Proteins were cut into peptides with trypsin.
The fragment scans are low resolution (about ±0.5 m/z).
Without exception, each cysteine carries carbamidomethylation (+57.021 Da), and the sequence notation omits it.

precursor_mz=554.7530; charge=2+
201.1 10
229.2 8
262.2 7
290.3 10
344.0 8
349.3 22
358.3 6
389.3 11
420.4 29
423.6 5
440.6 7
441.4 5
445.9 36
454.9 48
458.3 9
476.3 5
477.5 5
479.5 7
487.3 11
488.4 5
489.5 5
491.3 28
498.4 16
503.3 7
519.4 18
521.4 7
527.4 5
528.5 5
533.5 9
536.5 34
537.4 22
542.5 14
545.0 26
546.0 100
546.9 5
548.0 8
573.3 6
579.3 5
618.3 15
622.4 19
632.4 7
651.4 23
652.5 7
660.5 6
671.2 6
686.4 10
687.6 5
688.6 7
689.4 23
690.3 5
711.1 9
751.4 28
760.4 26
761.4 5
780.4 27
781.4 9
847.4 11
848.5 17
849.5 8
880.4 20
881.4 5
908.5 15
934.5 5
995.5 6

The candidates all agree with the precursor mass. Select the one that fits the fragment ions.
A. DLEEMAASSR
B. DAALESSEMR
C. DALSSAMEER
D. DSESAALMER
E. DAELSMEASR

Candidate A: DLEEMAASSR.

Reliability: almost certain
Identified fragments:
m/z 546.0: precursor-H2O++
m/z 420.4: y4
m/z 491.3: y5
m/z 751.4: y7
m/z 760.4: b7
m/z 689.4: b6
m/z 349.3: y3
m/z 880.4: y8
m/z 622.4: y6
m/z 618.3: b5
m/z 487.3: b4
m/z 847.4: b8
m/z 201.1: a2
m/z 229.2: b2
m/z 262.2: y2
m/z 358.3: b3
m/z 690.3: b6 iso1
m/z 761.4: b7 iso1
m/z 934.5: b9
m/z 881.4: y8 iso1